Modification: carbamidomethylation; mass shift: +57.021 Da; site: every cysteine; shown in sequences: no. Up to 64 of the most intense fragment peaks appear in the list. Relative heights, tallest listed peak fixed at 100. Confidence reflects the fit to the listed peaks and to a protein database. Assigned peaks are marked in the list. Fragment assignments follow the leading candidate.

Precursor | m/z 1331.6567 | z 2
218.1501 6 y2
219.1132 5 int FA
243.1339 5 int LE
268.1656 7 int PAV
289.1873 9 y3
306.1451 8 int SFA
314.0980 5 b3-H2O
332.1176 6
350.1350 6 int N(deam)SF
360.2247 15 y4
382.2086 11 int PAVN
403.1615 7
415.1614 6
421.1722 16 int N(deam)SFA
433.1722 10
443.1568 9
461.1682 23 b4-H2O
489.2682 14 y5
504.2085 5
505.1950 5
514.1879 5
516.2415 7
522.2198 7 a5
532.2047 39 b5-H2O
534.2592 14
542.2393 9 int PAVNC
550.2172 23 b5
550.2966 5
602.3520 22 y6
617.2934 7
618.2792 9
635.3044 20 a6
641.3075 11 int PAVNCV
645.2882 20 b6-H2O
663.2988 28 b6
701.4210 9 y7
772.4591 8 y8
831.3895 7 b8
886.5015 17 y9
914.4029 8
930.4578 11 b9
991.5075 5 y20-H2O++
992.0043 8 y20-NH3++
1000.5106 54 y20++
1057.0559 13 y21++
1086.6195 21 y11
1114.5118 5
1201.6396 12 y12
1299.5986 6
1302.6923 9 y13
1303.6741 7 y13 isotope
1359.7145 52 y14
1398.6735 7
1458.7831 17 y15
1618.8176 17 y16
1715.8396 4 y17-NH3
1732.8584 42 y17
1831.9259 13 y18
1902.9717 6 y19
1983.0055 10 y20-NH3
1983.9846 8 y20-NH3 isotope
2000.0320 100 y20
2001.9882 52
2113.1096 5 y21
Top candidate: EN(deam)SFALPAVNCVGTDSINAVLEAAAK (95%)
Mods: deamidation on N2 | Calculated mass: 2661.2956 Da | Error: +1.2 ppm | Share of listed intensity explained: 81% | Cleavages seen: 19 of 25 | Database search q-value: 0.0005 | Protein's organism: Photorhabdus laumondii | Observed mass: 2661.299 Da | Residues whose order the peaks leave open: E1-A5, S16-I17, A25-K26

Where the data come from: This sample is of Photorhabdus laumondii origin. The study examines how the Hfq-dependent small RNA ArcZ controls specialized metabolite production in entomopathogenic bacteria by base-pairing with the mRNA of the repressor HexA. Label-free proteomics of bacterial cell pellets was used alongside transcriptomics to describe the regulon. Proteolytic enzyme: trypsin. Spectra from Q Exactive.